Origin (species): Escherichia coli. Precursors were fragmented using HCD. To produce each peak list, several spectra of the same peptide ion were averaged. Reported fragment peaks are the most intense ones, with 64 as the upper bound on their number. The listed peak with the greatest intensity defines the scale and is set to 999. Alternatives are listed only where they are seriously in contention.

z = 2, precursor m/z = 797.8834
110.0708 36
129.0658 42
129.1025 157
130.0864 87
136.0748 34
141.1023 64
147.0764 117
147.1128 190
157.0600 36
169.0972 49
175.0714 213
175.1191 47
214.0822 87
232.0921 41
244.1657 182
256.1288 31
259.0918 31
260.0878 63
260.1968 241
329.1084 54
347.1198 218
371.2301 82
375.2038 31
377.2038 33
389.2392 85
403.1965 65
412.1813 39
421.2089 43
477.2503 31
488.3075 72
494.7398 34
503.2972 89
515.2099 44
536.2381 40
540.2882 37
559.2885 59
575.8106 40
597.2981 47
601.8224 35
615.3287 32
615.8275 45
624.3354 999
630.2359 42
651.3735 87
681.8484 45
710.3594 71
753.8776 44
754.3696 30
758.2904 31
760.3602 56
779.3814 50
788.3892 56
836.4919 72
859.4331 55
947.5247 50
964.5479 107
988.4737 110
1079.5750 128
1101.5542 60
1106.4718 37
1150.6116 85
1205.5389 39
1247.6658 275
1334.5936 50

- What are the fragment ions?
  147.1128 (y1 +K), 260.1968 (y2 +L), 389.2392 (y3 +E), 488.3075 (y4 +V), 651.3735 (y5 +Y), 754.3696 (y13++), 175.0714 (b2 +SS), 232.0921 (b3 +G), 347.1198 (b4 +D), 515.2099 (b6 +PA), 630.2359 (b7 +D), 758.2904 (b8 +Q), 129.1025 (y1-H2O), 130.0864 (y1-NH3), 371.2301 (y3-H2O), 947.5247 (y7-H2O), 615.8275 (y10-H2O++), 157.0600 (b2-H2O), 214.0822 (b3-H2O), 329.1084 (b4-H2O), 147.0764 (a2), 260.0878 (SGD internal), 412.1813 (PADQ internal), 136.0748 (imm(Y))

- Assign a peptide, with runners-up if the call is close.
  #1 SSGDPADQK[+58.0055]YVELK (confidence 99%)

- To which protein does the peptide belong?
  Protein ElaB (elaB, P0AEH5), residues 27 to 40.

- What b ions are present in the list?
  b2, b3, b4, b6, b7 and b8.

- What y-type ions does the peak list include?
  y1, y2, y3, y4, y5 and y13.

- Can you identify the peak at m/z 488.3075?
  It is y4 at m/z 488.3075: the last 4 residues (VELK), charge 1+.